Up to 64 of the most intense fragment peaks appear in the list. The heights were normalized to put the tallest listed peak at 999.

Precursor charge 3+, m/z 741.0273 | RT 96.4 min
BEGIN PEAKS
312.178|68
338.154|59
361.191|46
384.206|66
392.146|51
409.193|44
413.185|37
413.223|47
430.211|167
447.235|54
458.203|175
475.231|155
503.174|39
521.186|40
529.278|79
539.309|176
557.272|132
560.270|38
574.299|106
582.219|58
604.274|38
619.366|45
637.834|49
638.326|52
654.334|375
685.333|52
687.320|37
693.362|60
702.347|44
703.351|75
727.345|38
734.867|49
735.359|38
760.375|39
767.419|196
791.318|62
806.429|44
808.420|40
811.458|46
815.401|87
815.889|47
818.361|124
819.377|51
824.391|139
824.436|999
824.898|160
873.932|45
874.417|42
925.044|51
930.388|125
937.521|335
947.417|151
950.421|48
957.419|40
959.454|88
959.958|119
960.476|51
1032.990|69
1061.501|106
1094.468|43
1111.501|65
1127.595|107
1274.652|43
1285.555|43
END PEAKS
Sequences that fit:
  VGFGNVEDEFW(kyn)LGLDNIHR, probability 90%
Mods: oxidation to kynurenine on W11
Molecular formula: C100H145N27O31
Error: +0.0 ppm
Share of listed intensity explained: 78%
Protein: Tenascin-R (TNR, Q92752)
Matched peaks:
BEGIN PEAKS
312.178|68 y2
338.154|59 ?
361.191|46 b4
384.206|66 y6 2+
392.146|51 internal DEF
409.193|44 ?
413.185|37 ?
413.223|47 ?
430.211|167 ?
447.235|54 a5
458.203|175 b5-NH3
475.231|155 b5
503.174|39 ?
521.186|40 internal EDEF
529.278|79 ?
539.309|176 y4
557.272|132 b6-NH3
560.270|38 ?
574.299|106 b6
582.219|58 internal DEFW(kyn)
604.274|38 ?
619.366|45 ?
637.834|49 y10 2+
638.326|52 ?
654.334|375 y5
685.333|52 b7-H2O
687.320|37 ?
693.362|60 y11-H2O 2+
702.347|44 y11 2+
703.351|75 b7
727.345|38 ?
734.867|49 ?
735.359|38 precursor-NH3 3+
760.375|39 ?
767.419|196 y6
791.318|62 ?
806.429|44 y7-H2O
808.420|40 ?
811.458|46 ?
815.401|87 y13-H2O 2+
815.889|47 y13-NH3 2+
818.361|124 b8
819.377|51 ?
824.391|139 y13 2+
824.436|999 y7
824.898|160 y13 2+ iso1
873.932|45 y14 2+
874.417|42 ?
925.044|51 ?
930.388|125 b9-NH3
937.521|335 y8
947.417|151 b9
950.421|48 ?
957.419|40 ?
959.454|88 y16 2+
959.958|119 y16 2+ iso1
960.476|51 ?
1032.990|69 y17 2+
1061.501|106 y18 2+
1094.468|43 b10
1111.501|65 ?
1127.595|107 y9
1274.652|43 y10
1285.555|43 ?
END PEAKS

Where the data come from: Source organism: Homo sapiens. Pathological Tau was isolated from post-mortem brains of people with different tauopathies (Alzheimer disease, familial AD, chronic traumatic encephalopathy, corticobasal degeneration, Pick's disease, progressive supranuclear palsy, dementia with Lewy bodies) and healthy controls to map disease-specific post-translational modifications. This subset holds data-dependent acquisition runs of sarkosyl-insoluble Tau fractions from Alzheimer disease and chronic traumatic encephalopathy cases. Sample conditions: material: cerebral cortex; clinical group: chronic traumatic encephalopathy; extract: sarkosyl-insoluble fraction. Peptides were produced with trypsin as the protease. The experiment used timsTOF Pro as its mass spectrometer.